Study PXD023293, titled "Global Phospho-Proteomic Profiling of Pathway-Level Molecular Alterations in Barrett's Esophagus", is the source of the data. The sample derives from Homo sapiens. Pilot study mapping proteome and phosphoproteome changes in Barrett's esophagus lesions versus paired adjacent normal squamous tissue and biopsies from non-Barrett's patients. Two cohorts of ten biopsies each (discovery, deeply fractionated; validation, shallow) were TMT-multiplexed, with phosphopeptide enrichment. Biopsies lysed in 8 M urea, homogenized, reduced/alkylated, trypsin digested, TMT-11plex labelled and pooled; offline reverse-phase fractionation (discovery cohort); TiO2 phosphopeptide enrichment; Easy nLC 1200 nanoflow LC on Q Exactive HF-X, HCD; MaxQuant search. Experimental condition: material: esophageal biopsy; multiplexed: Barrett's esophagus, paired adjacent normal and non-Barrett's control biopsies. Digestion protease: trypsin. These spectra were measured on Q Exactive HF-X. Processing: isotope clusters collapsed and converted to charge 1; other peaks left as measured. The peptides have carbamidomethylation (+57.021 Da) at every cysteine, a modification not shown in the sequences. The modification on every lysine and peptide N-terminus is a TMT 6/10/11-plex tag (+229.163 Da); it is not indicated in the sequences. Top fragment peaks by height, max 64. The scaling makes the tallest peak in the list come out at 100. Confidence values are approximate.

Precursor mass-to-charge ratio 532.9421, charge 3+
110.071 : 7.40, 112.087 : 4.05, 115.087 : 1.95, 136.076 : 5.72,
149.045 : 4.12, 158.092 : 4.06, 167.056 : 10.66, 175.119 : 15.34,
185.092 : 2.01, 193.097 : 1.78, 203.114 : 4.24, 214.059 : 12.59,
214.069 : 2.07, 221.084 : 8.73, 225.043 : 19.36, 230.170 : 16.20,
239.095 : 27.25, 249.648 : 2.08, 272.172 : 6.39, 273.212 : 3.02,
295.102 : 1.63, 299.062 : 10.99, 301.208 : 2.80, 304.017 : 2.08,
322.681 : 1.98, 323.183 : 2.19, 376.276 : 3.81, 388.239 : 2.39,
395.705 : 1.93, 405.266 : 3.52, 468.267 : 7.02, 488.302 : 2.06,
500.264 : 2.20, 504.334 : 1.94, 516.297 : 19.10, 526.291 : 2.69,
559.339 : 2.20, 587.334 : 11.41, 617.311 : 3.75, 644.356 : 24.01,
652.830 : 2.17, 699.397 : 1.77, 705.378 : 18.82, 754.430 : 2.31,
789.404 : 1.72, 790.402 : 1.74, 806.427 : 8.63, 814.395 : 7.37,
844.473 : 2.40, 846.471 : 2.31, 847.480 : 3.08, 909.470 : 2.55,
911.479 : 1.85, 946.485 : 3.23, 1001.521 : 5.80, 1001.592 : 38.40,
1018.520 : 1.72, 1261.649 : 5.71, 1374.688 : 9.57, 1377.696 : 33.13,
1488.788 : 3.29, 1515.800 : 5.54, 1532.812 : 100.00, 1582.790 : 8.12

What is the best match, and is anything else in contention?
ASQAGM(ox)TGYGRPR (near certain)

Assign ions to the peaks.
* 112.087 = R-NH3 immonium
* 136.076 = Y immonium
* 158.092 = y1-NH3
* 175.119 = y1
* 230.170 = tag ion
* 272.172 = y2
* 273.212 = a1
* 301.208 = b1
* 388.239 = b2
* 468.267 = y4-NH3
* 488.302 = a3
* 516.297 = b3
* 559.339 = a4
* 587.334 = b4
* 644.356 = b5
* 705.378 = y6
* 789.404 = y7-NH3
* 790.402 = y7-NH3 13C
* 806.427 = y7
* 946.485 = y9-CH4SO
* 1261.649 = b11-CH4SO

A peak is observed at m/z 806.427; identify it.
The annotation at m/z 806.427 is y7, which stands for the last 7 residues (TGYGRPR), charge 1+.

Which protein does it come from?
Transgelin (TAGLN, Q01995), residues 185 to 197.